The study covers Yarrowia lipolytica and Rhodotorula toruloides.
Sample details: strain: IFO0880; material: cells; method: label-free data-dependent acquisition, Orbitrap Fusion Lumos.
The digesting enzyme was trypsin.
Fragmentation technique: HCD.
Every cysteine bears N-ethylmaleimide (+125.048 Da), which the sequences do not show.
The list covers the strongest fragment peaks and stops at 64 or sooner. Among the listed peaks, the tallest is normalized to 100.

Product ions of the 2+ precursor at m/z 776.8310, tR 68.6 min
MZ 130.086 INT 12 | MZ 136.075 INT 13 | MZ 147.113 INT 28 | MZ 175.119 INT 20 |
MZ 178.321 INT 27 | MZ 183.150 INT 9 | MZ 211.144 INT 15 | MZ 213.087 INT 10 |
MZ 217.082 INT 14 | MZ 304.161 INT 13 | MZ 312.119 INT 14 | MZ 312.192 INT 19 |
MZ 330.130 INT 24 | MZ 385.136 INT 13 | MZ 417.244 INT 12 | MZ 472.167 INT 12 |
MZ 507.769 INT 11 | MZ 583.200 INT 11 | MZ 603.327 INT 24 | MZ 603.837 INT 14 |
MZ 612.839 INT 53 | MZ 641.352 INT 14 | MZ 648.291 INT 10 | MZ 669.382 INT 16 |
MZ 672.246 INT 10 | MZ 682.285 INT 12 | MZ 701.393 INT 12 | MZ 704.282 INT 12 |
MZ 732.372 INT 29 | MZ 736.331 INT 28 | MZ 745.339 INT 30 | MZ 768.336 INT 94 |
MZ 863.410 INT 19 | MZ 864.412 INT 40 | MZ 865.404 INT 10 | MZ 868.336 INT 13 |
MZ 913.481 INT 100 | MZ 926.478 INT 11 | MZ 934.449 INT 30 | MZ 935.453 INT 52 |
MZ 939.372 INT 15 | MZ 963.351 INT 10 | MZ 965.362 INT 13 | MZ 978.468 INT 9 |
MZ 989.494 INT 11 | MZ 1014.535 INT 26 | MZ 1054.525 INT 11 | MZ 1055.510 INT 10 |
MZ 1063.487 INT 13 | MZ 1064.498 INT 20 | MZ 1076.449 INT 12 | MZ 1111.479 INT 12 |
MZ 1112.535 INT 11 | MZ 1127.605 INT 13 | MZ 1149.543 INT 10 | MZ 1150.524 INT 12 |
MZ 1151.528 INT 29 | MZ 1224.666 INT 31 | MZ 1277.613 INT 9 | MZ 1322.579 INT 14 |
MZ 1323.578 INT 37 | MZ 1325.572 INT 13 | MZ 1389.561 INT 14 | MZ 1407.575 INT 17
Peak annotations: {"y7": 934.45, "y5": 732.37, "y4": 603.33, "y1": 175.12, "y6": 863.41, "y11": 1322.58, "y8": 1063.49, "y2": 304.16, "b4-H2O": 385.14, "y9": 1150.52, "y3": 417.24, "b5-H2O": 472.17, "b2-H2O": 213.09, "b7-H2O": 672.25}
Rank 1: ETGDSEAMEWLER
Reliability: 0.99
Molecular formula: C64H97N17O26S
Mass error: -2.4 ppm
Matched intensity: 18%
Bonds covered: 10 of 12